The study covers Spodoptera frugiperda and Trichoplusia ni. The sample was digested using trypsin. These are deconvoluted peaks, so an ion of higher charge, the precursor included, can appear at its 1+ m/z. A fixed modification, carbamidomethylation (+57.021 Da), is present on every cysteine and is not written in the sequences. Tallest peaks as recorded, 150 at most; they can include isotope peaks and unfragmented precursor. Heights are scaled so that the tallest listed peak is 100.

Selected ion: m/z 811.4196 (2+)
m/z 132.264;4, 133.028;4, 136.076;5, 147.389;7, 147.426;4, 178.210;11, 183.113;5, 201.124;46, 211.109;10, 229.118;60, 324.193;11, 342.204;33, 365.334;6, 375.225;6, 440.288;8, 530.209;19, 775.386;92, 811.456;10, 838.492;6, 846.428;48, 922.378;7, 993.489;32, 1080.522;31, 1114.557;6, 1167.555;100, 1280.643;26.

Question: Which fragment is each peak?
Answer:
- y3 +EVK, 375.23
- y7, 775.39
- y8 +A, 846.43
- y9 +F, 993.49
- y10 +S, 1080.52
- y11 +S, 1167.56
- y12 +L, 1280.64
- b2 +EV, 229.12
- b3 +L, 342.20
- b2-H2O, 211.11
- b3-H2O, 324.19
- a2, 201.12
- internal-PSSEE, 530.21

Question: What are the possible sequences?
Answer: EVLLSSFAPSSEEVK (confidence 0.99)

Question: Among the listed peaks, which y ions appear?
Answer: y3, y7, y8, y9, y10, y11 and y12.

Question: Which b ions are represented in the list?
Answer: b2 and b3.

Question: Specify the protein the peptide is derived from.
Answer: Cullin-associated NEDD8-dissociated protein 1 (LOC113496611, A0A7E5VTL8, Trichoplusia ni), residues 877 to 891.